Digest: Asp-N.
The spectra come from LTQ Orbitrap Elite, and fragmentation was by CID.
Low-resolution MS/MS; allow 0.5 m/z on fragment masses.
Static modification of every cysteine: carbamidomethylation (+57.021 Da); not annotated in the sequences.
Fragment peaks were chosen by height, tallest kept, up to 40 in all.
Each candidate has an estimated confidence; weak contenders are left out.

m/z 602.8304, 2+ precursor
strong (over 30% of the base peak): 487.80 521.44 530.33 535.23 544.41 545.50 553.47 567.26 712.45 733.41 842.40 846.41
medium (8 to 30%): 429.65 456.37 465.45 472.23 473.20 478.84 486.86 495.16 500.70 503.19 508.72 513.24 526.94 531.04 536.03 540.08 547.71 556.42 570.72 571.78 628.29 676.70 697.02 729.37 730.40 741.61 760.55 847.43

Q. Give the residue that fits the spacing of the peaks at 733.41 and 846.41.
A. A residue mass of 113.08, that of leucine or isoleucine (L/I), matches the observed gap of 113.00.

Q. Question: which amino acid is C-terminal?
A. It is valine (V).

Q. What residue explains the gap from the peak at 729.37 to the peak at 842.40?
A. Measured gap 113.03 versus residue mass 113.08: a match to leucine or isoleucine (L/I).

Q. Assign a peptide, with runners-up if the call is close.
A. DDKIRTISSAV, very strong

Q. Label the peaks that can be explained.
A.
545.50	y10^2
544.41	b10^2
487.80	y9^2
842.40	b7
733.41	y7
846.41	y8
729.37	b6
847.43	y8+i
628.29	b5
472.23	b4